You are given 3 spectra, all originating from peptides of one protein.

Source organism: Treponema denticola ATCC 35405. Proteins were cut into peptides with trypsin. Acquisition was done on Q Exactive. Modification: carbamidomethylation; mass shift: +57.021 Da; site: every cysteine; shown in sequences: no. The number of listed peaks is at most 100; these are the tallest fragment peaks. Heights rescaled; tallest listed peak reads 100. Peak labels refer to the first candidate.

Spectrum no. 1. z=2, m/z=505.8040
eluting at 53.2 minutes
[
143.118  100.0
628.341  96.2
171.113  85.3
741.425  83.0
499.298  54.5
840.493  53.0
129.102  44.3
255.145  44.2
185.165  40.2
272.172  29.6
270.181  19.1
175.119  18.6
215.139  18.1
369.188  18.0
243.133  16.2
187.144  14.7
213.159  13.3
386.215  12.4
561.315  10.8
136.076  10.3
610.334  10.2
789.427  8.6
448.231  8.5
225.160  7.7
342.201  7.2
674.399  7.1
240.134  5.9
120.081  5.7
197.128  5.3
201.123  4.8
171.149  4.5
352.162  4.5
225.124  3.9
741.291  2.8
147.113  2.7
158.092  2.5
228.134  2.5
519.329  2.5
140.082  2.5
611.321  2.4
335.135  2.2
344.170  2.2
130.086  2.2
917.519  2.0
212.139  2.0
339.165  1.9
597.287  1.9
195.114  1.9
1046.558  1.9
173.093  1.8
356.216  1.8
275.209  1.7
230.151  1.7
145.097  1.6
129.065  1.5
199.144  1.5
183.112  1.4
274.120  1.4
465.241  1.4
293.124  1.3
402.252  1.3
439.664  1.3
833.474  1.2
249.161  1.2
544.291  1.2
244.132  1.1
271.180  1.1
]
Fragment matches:
* 175.12 = y1
* 272.17 = y2
* 386.22 = y3
* 499.30 = y4
* 628.34 = y5
* 741.43 = y6
* 840.49 = y7
* 171.11 = b2
* 270.18 = b3
* 158.09 = y1-NH3
* 255.15 = y2-NH3
* 369.19 = y3-NH3
* 610.33 = y5-H2O
* 143.12 = a2
* 171.15 = int VV-CO
* 185.17 = int VI-CO
* 199.14 = int VV
* 213.16 = int VI
* 215.14 = int IE-CO
* 225.12 = int IE-H2O
* 228.13 = int IN
* 243.13 = int IE
* 342.20 = int VIE
* 356.22 = int IEI
Peptide: AVVIEINPR (99%)
Likely co-fragmented peptide: VKEIEKDIISWR, charge 3, m/z 505.96; its peaks: y3 448.23, y4 561.32, y5 674.40, y6 789.43, y7 917.52, y8 1046.56

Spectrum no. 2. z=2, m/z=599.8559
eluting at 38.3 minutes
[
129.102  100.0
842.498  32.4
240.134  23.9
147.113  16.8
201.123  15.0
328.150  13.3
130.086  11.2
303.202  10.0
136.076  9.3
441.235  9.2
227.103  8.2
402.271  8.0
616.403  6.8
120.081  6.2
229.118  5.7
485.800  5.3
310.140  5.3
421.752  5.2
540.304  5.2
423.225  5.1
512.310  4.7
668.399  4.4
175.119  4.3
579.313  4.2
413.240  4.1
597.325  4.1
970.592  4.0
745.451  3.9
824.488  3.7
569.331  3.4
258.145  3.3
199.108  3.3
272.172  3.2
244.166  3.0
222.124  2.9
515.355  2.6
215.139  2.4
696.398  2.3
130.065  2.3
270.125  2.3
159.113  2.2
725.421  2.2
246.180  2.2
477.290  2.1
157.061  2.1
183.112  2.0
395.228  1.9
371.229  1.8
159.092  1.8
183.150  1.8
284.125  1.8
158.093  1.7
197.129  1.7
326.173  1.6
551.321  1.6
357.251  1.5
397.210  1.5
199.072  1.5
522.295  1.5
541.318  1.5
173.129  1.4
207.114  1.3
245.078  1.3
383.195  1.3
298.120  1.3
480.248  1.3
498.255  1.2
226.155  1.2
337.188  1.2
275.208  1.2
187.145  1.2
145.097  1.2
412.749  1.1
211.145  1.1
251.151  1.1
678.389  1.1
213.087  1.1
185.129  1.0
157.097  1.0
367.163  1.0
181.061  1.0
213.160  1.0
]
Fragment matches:
* 147.11 = y1
* 246.18 = y2
* 303.20 = y3
* 402.27 = y4
* 515.36 = y5
* 616.40 = y6
* 745.45 = y7
* 842.50 = y8
* 421.75 = y8^2
* 970.59 = y9
* 485.80 = y9^2
* 229.12 = b2
* 129.10 = y1-H2O
* 130.09 = y1-NH3
* 824.49 = y8-H2O
* 412.75 = y8-H2O^2
* 413.24 = y8-NH3^2
* 477.29 = y9-NH3^2
* 541.32 = y10-H2O^2
* 201.12 = a2
* 310.14 = int PET-H2O
* 328.15 = int PET
* 371.23 = int TLVG
* 441.24 = int PETL
* 540.30 = int PETLV
* 597.33 = int PETLVG
Peptide: VEKPETLVGVK (99%)

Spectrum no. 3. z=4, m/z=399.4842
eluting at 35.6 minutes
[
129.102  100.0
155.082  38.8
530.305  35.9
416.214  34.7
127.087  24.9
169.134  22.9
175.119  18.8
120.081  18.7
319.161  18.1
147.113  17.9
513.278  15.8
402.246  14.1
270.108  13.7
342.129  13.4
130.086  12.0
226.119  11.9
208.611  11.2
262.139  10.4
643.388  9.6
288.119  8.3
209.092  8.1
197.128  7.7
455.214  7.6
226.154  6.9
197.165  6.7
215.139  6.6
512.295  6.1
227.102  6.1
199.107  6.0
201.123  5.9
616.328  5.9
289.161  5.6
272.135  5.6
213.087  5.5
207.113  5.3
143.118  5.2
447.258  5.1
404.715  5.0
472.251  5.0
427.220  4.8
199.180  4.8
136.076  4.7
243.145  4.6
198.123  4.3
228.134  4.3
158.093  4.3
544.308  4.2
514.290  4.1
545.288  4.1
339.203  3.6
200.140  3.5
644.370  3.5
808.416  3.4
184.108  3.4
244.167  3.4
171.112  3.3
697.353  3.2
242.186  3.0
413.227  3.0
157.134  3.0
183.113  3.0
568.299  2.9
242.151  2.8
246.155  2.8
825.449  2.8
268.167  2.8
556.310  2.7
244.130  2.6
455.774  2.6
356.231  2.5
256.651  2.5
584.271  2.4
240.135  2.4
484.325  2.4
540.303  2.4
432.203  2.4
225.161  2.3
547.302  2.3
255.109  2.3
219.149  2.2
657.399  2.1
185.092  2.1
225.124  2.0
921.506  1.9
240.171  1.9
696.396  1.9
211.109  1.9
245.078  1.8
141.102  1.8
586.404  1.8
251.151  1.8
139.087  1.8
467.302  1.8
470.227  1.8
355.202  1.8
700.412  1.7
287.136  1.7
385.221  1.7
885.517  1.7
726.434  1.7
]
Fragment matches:
* 147.11 = y1
* 262.14 = y2
* 319.16 = y3
* 416.21 = y4
* 208.61 = y4^2
* 544.31 = y5
* 657.40 = y6
* 556.31 = y10^2
* 242.19 = b2
* 356.23 = b3
* 484.33 = b4
* 825.45 = b7
* 413.23 = b7^2
* 129.10 = y1-H2O
* 130.09 = y1-NH3
* 244.13 = y2-H2O
* 547.30 = y10-H2O^2
* 225.16 = b2-NH3
* 339.20 = b3-NH3
* 467.30 = b4-NH3
* 808.42 = b7-NH3
* 404.72 = b7-NH3^2
* 921.51 = b8-NH3
* 270.11 = int PGD
* 342.13 = int PED
* 455.21 = int PEDI
* 470.23 = int KPED
* 568.30 = int PEDIL
* 696.40 = int PEDILK
Peptide: KINKPEDILKPGDK (99%)

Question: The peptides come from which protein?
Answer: Cytidylate kinase (cmk, Q73KY7).

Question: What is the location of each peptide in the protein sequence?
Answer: VEKPETLVGVK (389-399), KINKPEDILKPGDK (565-578), AVVIEINPR (757-765).

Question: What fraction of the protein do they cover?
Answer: Residues covered: 34; residues in the protein: 811; coverage: 4%.